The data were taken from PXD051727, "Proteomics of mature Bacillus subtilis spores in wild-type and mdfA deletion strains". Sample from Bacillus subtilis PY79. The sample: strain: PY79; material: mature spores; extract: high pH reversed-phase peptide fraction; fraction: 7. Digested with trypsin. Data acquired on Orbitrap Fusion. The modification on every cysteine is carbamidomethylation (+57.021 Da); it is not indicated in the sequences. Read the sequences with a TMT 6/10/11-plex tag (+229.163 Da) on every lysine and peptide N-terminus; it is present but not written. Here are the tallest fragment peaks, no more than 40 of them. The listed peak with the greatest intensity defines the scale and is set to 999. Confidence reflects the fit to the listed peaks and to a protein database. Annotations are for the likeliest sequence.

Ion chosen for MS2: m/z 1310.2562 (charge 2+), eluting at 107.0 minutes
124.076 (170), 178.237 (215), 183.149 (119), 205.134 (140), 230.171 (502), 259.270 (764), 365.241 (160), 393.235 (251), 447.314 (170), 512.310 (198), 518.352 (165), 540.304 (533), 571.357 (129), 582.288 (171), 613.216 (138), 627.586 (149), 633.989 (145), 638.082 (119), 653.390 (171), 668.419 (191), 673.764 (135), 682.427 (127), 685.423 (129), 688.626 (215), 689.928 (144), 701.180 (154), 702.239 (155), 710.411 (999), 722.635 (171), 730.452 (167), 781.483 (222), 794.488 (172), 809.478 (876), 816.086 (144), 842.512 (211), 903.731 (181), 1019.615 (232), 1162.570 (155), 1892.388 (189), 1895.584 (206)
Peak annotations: 447.314 is y2 +AK, 518.352 is y3 +A, 393.235 is b1 +Y, 540.304 is b2 +F, 653.390 is b3 +I, 710.411 is b4 +G, 809.478 is b5 +V, 1019.615 is b7 +PI, 365.241 is a1, 512.310 is a2, 781.483 is a5, 582.288 is int PEGIAN, 230.171 is tag ion
Proposed peptides: {"YFIGVPIPEGIANPIYQAAK": "high, 90%"}
Formula: C120[13C]8H197N25[15N]2O31
Calculated mass: 2618.4878 Da
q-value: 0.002
Source protein: RNA 2',3'-cyclic phosphodiesterase (ytlP, O34570)
Taxon: Bacillus subtilis
Measured neutral mass: 2618.498 Da
Cleavage: one end was not made by the enzyme
Residues whose order the peaks leave open: P6-I7, P8-Q17, A19-K20